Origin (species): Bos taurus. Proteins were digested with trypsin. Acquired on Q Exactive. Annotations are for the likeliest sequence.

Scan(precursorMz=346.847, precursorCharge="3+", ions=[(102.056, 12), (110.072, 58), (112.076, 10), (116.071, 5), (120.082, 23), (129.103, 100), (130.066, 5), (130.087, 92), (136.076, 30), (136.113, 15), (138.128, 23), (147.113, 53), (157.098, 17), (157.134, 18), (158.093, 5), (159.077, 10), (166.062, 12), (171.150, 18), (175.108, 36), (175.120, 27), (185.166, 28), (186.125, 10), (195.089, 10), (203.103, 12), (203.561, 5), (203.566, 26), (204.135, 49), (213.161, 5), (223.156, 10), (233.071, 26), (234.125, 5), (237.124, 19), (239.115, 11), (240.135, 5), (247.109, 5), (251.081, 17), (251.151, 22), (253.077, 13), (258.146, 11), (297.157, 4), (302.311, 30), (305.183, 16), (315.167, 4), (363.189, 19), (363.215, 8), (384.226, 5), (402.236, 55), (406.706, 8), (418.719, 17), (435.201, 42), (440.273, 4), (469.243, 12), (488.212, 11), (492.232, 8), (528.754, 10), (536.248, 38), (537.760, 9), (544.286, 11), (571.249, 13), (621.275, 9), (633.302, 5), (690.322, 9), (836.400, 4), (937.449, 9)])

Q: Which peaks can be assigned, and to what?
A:
mz,ion
147.113,y1 +K
204.135,y2 +G
305.183,y3 +T
402.236,y4 +P
418.719,y7(2+) +YRD
469.243,y8(2+) +T
203.103,b2 +TT
129.103,y1-H2O
130.087,y1-NH3
186.125,y2-H2O
384.226,y4-H2O
175.108,a2
435.201,int. YRD
536.248,int. TYRD
136.076,Imm-Y

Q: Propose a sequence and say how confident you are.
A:
1. TTYRDPTGK, probability 99%

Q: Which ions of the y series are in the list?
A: y1, y2, y3, y4, y7 and y8.